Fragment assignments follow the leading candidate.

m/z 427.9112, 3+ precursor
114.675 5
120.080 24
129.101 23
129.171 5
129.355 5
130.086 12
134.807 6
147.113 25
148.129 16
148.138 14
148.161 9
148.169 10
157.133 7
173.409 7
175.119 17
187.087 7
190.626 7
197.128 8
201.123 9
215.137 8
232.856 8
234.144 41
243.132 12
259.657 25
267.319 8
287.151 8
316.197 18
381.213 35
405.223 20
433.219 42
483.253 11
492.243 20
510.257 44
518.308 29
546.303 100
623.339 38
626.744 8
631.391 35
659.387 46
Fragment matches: {"b4": 546.303, "b5": 659.387, "y4": 510.257, "b3": 433.219, "y2": 234.144, "y5": 623.339, "a5": 631.391, "y3": 381.213, "a4": 518.308, "y1": 147.113, "imm. F": 120.080, "y1-H2O": 129.101, "y4-H2O": 492.243, "a3": 405.223, "y1-NH3": 130.086, "internal EL": 243.132, "internal EL-CO": 215.137, "b2-NH3": 287.151}
Best hit: FRELIIEFSK
Confidence: 0.99
Calculated monoisotopic mass: 1280.7129 Da
Mass error: -0.9 ppm
Backbone bonds with an ion: 7 of 9
Precursor neutral mass: 1280.712 Da

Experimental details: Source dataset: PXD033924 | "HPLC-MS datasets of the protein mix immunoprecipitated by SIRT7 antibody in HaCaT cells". The sample originates from Homo sapiens. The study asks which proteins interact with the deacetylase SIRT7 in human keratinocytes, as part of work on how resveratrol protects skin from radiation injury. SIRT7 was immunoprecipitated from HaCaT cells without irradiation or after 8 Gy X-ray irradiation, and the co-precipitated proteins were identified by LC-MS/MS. Sample conditions: strain: HaCaT; material: keratinocyte cell lysate; medium: DMEM with 10% fetal bovine serum. Digest: trypsin. Fragmentation: HCD; instrument: Orbitrap Fusion.